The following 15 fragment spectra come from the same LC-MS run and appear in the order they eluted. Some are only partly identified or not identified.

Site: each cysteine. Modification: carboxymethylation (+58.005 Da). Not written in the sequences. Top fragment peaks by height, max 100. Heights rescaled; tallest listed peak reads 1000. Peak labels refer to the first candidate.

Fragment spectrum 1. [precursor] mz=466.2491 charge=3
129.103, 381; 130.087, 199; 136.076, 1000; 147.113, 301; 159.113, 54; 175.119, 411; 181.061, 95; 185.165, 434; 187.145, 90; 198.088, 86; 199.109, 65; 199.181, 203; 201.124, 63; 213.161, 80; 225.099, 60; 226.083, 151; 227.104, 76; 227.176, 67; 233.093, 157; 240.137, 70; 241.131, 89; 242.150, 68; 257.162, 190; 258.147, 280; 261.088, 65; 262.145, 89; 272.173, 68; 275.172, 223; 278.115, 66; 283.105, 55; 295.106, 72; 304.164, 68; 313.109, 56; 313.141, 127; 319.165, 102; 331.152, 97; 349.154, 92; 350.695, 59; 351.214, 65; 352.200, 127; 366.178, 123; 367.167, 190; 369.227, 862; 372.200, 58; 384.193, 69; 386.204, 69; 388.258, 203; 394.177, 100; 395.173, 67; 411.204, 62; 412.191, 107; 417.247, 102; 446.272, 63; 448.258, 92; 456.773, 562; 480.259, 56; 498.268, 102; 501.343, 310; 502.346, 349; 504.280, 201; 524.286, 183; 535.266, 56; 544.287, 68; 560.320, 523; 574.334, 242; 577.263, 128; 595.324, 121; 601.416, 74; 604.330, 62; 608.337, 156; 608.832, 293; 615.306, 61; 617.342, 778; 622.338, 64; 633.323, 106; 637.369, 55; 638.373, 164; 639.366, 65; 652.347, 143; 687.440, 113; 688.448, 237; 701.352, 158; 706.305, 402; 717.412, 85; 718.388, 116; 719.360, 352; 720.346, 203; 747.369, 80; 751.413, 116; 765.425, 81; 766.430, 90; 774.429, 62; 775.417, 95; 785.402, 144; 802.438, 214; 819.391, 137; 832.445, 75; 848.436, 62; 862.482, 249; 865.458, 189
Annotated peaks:
175.119 → y1 +R
272.173 → y2 +P
369.227 → y3 +P
498.268 → y4 +E
595.324 → y5 +P
652.347 → y6 +G
765.425 → y7 +L
862.482 → y8 +P
560.320 → y10^2 +TR
617.342 → y11^2 +N
278.115 → b2 +YN
535.266 → b4 +TR
351.214 → y3-18
352.200 → y3-17
480.259 → y4-18
608.337 → y11-18^2
608.832 → y11-17^2
261.088 → b2-17
785.402 → b7-17
372.200 → int NTR
136.076 → immonium Y
ID: YNTRPLGPEPPR (confidence 99%)

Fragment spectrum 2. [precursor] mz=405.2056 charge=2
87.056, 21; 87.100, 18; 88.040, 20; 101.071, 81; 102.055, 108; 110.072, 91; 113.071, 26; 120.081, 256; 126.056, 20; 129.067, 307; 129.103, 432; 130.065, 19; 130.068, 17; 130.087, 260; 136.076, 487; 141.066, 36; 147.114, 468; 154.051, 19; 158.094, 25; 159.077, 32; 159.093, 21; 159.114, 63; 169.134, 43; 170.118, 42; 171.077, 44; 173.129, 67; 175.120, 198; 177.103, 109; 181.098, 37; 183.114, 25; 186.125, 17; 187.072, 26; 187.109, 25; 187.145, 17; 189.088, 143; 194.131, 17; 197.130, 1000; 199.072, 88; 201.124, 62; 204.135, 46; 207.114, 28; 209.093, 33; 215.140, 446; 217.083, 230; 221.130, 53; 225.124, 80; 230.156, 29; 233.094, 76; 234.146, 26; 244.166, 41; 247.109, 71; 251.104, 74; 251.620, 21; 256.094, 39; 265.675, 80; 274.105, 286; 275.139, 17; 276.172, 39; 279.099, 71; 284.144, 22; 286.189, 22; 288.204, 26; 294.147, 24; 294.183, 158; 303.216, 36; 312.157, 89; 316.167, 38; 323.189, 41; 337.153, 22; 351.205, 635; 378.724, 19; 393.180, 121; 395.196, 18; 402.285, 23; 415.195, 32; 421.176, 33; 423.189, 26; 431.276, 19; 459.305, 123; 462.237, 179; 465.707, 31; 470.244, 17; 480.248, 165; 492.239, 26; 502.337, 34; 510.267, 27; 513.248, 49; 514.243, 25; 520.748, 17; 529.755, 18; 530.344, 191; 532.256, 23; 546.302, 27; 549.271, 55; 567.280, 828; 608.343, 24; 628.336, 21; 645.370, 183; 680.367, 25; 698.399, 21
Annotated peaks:
147.114 → y1 +K
294.183 → y2 +F
351.205 → y3 +G
480.248 → y4 +E
567.280 → y5 +S
284.144 → y5^2
680.367 → y6 +I
129.103 → y1-18
130.087 → y1-17
276.172 → y2-18
462.237 → y4-18
549.271 → y5-18
275.139 → y5-18^2
225.124 → b2-18
312.157 → b3-18
102.055 → a1
215.140 → a2
256.094 → int SEG-18
274.105 → int SEG
421.176 → int SEGF
120.081 → immonium F
ID: EISEGFK (confidence 99%)

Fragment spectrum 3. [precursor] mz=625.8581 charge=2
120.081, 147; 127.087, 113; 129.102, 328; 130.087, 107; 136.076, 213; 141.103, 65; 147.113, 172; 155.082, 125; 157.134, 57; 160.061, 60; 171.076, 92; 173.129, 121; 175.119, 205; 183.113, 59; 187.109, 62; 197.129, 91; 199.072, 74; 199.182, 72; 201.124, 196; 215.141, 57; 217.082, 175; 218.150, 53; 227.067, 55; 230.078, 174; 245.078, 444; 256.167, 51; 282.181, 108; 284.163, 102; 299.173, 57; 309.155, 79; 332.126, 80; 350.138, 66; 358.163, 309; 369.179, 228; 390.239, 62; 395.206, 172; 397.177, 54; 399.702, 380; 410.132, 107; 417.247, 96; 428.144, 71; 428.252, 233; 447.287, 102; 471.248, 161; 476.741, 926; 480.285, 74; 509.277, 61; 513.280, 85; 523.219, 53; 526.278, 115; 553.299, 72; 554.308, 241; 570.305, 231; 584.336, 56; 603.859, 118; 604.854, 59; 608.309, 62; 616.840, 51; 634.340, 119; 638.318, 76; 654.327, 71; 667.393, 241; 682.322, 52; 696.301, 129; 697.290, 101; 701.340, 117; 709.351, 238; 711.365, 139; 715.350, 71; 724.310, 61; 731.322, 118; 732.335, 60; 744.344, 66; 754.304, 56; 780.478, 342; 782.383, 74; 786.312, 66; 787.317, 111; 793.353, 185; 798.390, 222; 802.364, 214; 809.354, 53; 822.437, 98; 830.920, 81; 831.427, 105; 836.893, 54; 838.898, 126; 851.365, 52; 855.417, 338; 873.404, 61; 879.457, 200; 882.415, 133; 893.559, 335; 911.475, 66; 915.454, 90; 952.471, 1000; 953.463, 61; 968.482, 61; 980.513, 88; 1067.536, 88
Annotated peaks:
147.113 → y1 +K
218.150 → y2 +A
417.247 → y4 +QA
554.308 → y5 +H
667.393 → y6 +L
780.478 → y7 +L
893.559 → y8 +L
447.287 → y8^2
245.078 → b2 +DE
358.163 → b3 +I
471.248 → b4 +L
584.336 → b5 +L
129.102 → y1-18
130.087 → y1-17
201.124 → y2-17
227.067 → b2-18
217.082 → a2
ID: DEILLLHQAAK (confidence 99%)

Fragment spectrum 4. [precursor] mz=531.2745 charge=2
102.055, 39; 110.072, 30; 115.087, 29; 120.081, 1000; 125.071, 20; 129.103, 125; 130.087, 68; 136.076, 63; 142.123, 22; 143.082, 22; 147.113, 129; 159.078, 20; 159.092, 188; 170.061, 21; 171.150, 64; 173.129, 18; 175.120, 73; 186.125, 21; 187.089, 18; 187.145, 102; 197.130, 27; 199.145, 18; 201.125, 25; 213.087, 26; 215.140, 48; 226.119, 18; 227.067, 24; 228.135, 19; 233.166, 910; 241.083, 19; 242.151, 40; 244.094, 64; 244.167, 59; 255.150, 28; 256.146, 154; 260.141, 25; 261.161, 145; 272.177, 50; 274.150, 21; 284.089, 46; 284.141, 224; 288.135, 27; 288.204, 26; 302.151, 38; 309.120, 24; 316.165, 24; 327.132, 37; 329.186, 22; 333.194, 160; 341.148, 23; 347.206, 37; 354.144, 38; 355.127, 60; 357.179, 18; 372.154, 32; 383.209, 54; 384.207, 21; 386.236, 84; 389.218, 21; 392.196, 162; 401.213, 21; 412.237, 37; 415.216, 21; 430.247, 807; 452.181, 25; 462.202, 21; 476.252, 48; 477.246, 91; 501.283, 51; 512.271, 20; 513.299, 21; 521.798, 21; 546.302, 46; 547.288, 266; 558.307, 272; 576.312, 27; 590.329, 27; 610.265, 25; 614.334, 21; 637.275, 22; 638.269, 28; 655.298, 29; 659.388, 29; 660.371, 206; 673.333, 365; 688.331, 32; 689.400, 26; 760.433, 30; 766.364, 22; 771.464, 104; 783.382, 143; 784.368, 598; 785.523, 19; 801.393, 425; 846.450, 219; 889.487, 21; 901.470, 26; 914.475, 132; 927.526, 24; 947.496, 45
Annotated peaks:
147.113 → y1 +K
333.194 → y2 +W
430.247 → y3 +P
501.283 → y4 +A
558.307 → y5 +G
673.333 → y6 +D
801.393 → y7 +Q
914.475 → y8 +L
261.161 → b2 +FL
389.218 → b3 +Q
129.103 → y1-18
130.087 → y1-17
316.165 → y2-17
412.237 → y3-18
783.382 → y7-18
784.368 → y7-17
392.196 → y7-18^2
233.166 → a2
226.119 → int GAP
242.151 → int LQ
244.094 → int QD
256.146 → int PW-28
284.141 → int PW
341.148 → int DGAP
357.179 → int LQD
372.154 → int QDGA
120.081 → immonium F
159.092 → immonium W
ID: FLQDGAPWK (confidence 99%)

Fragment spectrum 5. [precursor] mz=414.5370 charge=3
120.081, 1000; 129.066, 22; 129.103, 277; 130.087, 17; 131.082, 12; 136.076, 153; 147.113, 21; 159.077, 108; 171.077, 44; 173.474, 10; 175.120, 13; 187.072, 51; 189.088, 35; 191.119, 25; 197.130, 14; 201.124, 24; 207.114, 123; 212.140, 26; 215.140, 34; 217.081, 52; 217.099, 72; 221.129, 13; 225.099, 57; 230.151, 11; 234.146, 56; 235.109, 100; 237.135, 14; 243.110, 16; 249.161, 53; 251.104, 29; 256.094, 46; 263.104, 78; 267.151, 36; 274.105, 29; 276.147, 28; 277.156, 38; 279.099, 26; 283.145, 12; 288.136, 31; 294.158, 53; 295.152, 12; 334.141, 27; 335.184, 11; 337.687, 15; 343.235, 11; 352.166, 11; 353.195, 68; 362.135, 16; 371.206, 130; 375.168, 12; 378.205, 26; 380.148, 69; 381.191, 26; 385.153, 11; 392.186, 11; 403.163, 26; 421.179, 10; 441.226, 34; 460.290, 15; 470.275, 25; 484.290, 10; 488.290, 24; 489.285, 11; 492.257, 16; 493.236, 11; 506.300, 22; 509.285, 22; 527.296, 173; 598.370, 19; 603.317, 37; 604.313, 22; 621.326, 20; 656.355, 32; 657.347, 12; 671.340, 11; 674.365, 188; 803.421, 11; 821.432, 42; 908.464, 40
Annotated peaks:
147.113 → y1 +K
234.146 → y2 +S
371.206 → y3 +H
470.275 → y4 +V
527.296 → y5 +G
674.365 → y6 +F
337.687 → y6^2
821.432 → y7 +F
908.464 → y8 +S
263.104 → b2 +FD
334.141 → b3 +A
129.103 → y1-18
130.087 → y1-17
353.195 → y3-18
509.285 → y5-18
656.355 → y6-18
803.421 → y7-18
403.163 → b4-18
235.109 → a2
131.082 → int AS-28
159.077 → int AS
187.072 → int DA
225.099 → int HS
237.135 → int VH
256.094 → int DAS-18
274.105 → int DAS
294.158 → int GVH
352.166 → int FFG
381.191 → int GVHS
441.226 → int FGVH
120.081 → immonium F
ID: FDASFFGVHSK (confidence 99%)

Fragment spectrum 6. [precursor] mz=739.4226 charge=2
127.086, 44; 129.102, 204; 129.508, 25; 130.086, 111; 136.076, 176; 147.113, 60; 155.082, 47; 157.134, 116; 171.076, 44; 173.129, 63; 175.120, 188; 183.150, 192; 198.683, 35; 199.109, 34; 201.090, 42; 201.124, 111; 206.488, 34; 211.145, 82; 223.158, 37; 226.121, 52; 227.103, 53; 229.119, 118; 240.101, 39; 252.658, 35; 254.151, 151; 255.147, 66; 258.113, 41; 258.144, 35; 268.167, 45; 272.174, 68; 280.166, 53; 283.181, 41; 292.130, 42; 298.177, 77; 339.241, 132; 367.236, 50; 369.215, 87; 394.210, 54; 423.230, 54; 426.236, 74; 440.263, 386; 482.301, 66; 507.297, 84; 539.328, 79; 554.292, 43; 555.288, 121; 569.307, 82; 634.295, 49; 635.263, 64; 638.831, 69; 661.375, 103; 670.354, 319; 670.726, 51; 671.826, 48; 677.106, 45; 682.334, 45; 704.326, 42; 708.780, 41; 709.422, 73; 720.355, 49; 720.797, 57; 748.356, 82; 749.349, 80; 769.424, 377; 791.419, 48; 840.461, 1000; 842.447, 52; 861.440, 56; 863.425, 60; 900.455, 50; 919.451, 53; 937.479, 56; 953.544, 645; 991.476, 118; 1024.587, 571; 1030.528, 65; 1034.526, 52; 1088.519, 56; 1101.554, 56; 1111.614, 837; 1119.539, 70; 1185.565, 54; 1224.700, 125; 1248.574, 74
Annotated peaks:
175.120 → y1 +R
272.174 → y2 +P
440.263 → y4 +PA
569.307 → y5 +E
670.354 → y6 +T
769.424 → y7 +V
840.461 → y8 +A
953.544 → y9 +I
1024.587 → y10 +A
1111.614 → y11 +S
1224.700 → y12 +L
661.375 → y13^2 +P
254.151 → b3 +VGP
367.236 → b4 +L
709.422 → b8
255.147 → y2-17
507.297 → b6-18
129.102 → a2
339.241 → a4
127.086 → int GP-28
155.082 → int GP
173.129 → int LS-28
183.150 → int PL-28
199.109 → int EP-28
201.124 → int LS
211.145 → int PL
227.103 → int EP
268.167 → int GPL
280.166 → int PLS-18
298.177 → int PLS
369.215 → int PLSA
482.301 → int PLSAI
ID: VGPLSAIAVTEPAPR (confidence 99%)

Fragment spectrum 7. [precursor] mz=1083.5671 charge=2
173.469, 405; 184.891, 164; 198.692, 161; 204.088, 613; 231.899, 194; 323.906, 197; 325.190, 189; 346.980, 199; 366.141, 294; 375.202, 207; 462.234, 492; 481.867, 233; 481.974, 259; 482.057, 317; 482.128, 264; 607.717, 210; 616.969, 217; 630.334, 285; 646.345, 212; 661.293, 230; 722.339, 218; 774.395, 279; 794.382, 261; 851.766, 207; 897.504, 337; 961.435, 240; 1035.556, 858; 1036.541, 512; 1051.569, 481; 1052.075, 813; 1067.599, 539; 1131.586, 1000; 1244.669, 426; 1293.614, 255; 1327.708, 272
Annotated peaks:
375.202 → y3 +NNK
462.234 → y4 +S
646.345 → y6 +AI
1131.586 → y10
1244.669 → y11 +L
1035.556 → b8
1051.569 → prec-64^2
1052.075 → prec-64^2 M+1
ID: KIEFEQFLPM(ox)LQAISNNK (confidence 90%)

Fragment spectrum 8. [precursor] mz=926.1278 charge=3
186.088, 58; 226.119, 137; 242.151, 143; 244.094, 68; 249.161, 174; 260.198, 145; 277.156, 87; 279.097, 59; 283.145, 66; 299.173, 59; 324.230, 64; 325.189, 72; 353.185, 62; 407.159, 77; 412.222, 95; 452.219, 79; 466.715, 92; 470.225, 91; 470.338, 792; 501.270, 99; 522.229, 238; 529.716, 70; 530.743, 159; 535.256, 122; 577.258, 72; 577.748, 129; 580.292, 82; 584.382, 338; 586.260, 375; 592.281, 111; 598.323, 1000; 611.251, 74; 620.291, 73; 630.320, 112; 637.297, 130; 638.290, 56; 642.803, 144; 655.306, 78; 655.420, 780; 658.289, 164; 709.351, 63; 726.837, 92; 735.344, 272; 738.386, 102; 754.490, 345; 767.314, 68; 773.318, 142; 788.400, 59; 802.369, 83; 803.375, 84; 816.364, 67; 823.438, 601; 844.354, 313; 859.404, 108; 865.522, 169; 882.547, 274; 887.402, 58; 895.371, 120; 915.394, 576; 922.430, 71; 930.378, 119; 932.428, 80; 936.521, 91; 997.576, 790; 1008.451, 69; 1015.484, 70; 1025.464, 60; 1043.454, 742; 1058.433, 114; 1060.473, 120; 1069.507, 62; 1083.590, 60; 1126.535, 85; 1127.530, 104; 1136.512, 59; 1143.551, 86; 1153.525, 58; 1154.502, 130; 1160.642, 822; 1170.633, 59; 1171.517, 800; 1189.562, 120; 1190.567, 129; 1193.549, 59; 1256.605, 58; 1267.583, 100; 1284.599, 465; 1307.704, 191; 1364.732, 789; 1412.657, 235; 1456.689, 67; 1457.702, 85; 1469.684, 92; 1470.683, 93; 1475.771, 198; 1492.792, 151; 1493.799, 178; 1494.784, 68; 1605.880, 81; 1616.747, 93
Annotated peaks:
260.198 → y2 +LK
470.338 → y4 +PL
584.382 → y5 +N
655.420 → y6 +A
754.490 → y7 +V
882.547 → y8 +Q
997.576 → y9 +D
1160.642 → y10 +Y
1307.704 → y11 +F
1364.732 → y12 +G
1492.792 → y13 +Q
1605.880 → y14 +L
277.156 → b2 +IY
658.289 → b5 +EDH
773.318 → b6 +D
844.354 → b7 +A
915.394 → b8 +A
1043.454 → b9 +Q
522.229 → b9^2
1171.517 → b10 +Q
586.260 → b10^2
1284.599 → b11 +L
642.803 → b11^2
1412.657 → b12 +Q
1469.684 → b13 +G
735.344 → b13^2
1616.747 → b14 +F
865.522 → y8-17
1475.771 → y13-17
738.386 → y13-17^2
577.258 → b10-18^2
577.748 → b10-17^2
726.837 → b13-17^2
1193.549 → b21-18^2
249.161 → a2
816.364 → a7
887.402 → a8
1256.605 → a11
186.088 → int QG
242.151 → int QL
244.094 → int DQ
283.145 → int ANP
299.173 → int LQG
324.230 → int PLL
325.189 → int NPL
407.159 → int YDQ
1470.683 → b13 M+1
1493.799 → y13 M+1
ID: IYEDHDAAQQLQGFYDQVANPLLK (confidence 99%)

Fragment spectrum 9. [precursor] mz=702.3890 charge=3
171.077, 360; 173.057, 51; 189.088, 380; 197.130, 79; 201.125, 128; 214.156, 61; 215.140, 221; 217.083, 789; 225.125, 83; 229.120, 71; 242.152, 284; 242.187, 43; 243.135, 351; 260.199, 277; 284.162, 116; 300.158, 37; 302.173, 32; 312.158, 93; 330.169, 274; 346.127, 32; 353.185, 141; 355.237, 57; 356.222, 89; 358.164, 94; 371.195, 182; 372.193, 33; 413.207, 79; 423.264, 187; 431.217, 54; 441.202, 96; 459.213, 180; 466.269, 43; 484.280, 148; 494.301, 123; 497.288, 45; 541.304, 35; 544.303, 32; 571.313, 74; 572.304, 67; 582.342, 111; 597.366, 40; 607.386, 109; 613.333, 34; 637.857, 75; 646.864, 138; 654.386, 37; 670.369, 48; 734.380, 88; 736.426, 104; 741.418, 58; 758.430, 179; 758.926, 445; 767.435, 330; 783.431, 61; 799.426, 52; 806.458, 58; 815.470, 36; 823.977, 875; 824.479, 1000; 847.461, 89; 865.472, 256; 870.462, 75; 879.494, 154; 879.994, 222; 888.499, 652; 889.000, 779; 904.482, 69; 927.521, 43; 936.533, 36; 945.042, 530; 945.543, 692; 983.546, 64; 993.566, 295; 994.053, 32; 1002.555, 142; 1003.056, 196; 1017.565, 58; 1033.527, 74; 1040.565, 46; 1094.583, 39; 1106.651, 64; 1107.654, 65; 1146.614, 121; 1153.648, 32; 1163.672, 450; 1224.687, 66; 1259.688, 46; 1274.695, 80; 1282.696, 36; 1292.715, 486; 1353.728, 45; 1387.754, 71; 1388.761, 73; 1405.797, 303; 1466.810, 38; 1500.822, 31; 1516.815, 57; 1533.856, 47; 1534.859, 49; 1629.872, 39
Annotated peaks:
260.199 → y2 +LK
423.264 → y3 +Y
494.301 → y4 +A
607.386 → y5 +L
736.426 → y6 +E
865.472 → y7 +E
993.566 → y8 +K
497.288 → y8^2
1106.651 → y9 +L
1163.672 → y10 +G
582.342 → y10^2
1292.715 → y11 +E
646.864 → y11^2
1405.797 → y12 +I
1533.856 → y13 +Q
767.435 → y13^2
823.977 → y14^2 +L
888.499 → y15^2 +E
945.042 → y16^2 +L
1002.555 → y17^2 +D
217.083 → b2 +TD
330.169 → b3 +L
459.213 → b4 +E
242.187 → y2-18
847.461 → y7-18
637.857 → y11-18^2
758.430 → y13-18^2
758.926 → y13-17^2
815.470 → y14-17^2
879.494 → y15-18^2
879.994 → y15-17^2
936.533 → y16-17^2
312.158 → b3-18
441.202 → b4-18
1094.583 → b10-18
189.088 → a2
302.173 → a3
431.217 → a4
201.125 → int DL-28
214.156 → int LQ-28
215.140 → int LE-28
225.125 → int LE-18
229.120 → int DL
242.152 → int LQ
243.135 → int LE
300.158 → int IEG
353.185 → int ELQ-18
355.237 → int LQI
356.222 → int LEL
358.164 → int DLE
371.195 → int ELQ
484.280 → int LELQ
824.479 → y14^2 M+1
889.000 → y15^2 M+1
945.543 → y16^2 M+1
1003.056 → y17^2 M+1
1107.654 → y9 M+1
1534.859 → y13 M+1
ID: TDLELQIEGLKEELAYLK (confidence 90%)

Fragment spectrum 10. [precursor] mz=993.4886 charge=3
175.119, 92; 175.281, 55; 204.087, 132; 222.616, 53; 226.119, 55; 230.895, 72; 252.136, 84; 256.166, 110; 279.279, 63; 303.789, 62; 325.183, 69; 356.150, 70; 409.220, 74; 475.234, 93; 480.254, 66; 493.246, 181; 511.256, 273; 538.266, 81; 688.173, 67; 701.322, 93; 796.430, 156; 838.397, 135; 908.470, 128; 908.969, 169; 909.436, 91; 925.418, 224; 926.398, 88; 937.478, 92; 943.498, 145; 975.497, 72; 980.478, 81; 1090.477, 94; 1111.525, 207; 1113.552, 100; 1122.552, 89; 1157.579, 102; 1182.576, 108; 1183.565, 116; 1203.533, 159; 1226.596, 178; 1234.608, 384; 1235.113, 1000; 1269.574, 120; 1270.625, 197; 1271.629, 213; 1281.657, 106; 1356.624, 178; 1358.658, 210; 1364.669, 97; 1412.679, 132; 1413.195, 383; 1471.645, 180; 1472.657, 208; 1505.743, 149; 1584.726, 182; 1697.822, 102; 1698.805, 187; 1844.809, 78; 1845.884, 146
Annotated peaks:
175.119 → y1 +R
409.220 → y3 +FS
538.266 → y4 +E
701.322 → y5 +Y
838.397 → y6 +H
925.418 → y7 +S
1111.525 → y9 +SV
1182.576 → y10 +A
1269.574 → y11 +S
1356.624 → y12 +S
1471.645 → y13 +D
1584.726 → y14 +L
1697.822 → y15 +L
1234.608 → y22^2
1412.679 → y26^2
252.136 → b3 +GPP
511.256 → b6 +TSA
1281.657 → b13
1113.552 → y20-17^2
493.246 → b6-18
1235.113 → y22^2 M+1
1472.657 → y13 M+1
ID: GPPTSAPQGDLLFLLDSSASVSHYEFSR (confidence 99%)

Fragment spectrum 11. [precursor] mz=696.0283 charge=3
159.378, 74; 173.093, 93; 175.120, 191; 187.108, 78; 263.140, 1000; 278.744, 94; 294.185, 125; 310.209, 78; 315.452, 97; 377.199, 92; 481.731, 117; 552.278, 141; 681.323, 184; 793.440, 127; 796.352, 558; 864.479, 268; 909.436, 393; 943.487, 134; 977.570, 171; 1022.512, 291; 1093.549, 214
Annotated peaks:
175.120 → y1 +R
552.278 → y4 +YVD
681.323 → y5 +E
796.352 → y6 +D
909.436 → y7 +L
1022.512 → y8 +L
1093.549 → y9 +A
943.487 → y17^2
173.093 → a2
263.140 → int YV
ID: EAPPSPLTSLALLDEYVDR (confidence 90%)

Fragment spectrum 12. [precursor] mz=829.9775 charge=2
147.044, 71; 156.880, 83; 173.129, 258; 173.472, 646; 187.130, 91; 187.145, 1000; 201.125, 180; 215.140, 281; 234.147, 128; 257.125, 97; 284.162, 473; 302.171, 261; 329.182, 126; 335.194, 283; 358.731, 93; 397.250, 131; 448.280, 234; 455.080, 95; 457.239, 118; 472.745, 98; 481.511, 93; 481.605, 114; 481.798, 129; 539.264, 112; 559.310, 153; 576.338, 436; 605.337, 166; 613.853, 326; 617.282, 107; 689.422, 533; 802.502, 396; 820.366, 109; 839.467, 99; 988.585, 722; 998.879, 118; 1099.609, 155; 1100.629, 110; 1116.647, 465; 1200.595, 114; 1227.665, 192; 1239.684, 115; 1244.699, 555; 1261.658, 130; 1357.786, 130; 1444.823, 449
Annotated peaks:
234.147 → y2 +SK
335.194 → y3 +T
448.280 → y4 +L
576.338 → y5 +Q
689.422 → y6 +I
802.502 → y7 +L
988.585 → y8 +W
1116.647 → y9 +Q
1244.699 → y10 +Q
1357.786 → y11 +I
1444.823 → y12 +S
215.140 → b2 +TI
302.171 → b3 +S
559.310 → y5-17
1099.609 → y9-17
1227.665 → y10-17
613.853 → y10-18^2
284.162 → b3-18
397.250 → b4-18
187.145 → a2
173.129 → int IS-28
201.125 → int IS
257.125 → int QQ
329.182 → int SIQ
457.239 → int SIQQ
ID: TISIQQWLIQLTSK (confidence 99%)

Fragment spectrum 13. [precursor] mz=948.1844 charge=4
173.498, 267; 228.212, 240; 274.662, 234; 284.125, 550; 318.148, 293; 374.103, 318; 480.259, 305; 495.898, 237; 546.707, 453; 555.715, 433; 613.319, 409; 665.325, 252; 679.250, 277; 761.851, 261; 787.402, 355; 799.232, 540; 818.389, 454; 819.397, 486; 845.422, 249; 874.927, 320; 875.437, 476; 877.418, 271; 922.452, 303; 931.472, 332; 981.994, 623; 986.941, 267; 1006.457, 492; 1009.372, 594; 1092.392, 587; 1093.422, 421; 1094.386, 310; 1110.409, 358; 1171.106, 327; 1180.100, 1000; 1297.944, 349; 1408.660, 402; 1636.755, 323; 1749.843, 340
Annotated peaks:
1006.457 → y9
761.851 → y15^2
818.389 → y16^2 +L
874.927 → y17^2 +L
931.472 → y18^2 +I
981.994 → y19^2 +T
1180.100 → y23^2
374.103 → b3 +CPD
799.232 → b6 +YTC
1009.372 → b8 +PI
1110.409 → b9 +T
922.452 → y18-18^2
1171.106 → y23-18^2
1092.392 → b9-18
284.125 → int PAD
ID: CPDYTCPITFSSPADITILLDGSASVGSHNFDTTK (confidence 90%)

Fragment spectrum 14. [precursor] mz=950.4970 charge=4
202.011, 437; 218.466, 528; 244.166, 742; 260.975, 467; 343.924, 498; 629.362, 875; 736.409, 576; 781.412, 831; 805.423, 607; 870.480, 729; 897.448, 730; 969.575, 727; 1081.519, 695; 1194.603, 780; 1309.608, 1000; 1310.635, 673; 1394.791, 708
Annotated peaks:
244.166 → y2 +PK
629.362 → y6
969.575 → y9 +VQL
781.412 → b7
1081.519 → b10 +DQG
1194.603 → b11 +I
ID: KPSPEELDQGIDPESPLFQAILDNPVVQLGLTNPK (confidence 60%)

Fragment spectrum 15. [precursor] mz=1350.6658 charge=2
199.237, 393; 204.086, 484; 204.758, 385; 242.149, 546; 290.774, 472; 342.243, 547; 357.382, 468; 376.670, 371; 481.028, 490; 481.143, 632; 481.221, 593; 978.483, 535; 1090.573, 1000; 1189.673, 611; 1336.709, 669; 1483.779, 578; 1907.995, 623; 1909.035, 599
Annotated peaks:
1090.573 → y10
1336.709 → y12 +FV
1483.779 → y13 +F
1907.995 → y17
242.149 → b3 +AVA
ID: AVAFQDCPVDLFFVLDTSESVALR (confidence 60%)

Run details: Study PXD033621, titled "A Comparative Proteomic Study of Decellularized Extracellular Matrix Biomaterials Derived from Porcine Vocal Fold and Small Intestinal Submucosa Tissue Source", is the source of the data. Sample species: Sus scrofa. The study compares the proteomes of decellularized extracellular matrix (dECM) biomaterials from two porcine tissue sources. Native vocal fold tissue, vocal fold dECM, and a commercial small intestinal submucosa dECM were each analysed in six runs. Conditions of this sample: material: vocal fold; treatment: decellularized. Protease: trypsin. Run on Orbitrap Fusion.